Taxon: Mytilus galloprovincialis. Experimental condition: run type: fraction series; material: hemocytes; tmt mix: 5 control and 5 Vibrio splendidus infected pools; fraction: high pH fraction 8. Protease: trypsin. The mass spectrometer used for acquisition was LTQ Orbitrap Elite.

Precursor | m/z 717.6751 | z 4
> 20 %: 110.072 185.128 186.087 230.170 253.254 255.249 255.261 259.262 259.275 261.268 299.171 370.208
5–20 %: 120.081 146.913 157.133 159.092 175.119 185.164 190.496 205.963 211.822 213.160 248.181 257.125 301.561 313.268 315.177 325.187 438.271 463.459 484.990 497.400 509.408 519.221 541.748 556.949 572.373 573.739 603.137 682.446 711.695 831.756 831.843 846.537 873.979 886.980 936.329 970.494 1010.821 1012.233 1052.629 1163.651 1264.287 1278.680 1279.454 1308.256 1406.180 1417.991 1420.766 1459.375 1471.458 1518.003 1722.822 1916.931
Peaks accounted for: a2 = 157.133, y1 = 175.119, b2 = 185.128, tag ion = 230.170, b3 = 299.171, b4 = 370.208, y3-NH3 = 572.373, y6 = 846.537, y9 = 1163.651, y10 = 1278.680, y12 = 1420.766
Proposed peptide: IANAIVAPGK(+229.16)GILAADESTGSIGK(+229.16)R, probability 90%
Chemical formula: C120[13C]8H221N33[15N]2O38
Calculated monoisotopic mass: 2866.6646 Da
Bonds covered: 8 of 24
Neutral mass: 2866.671 Da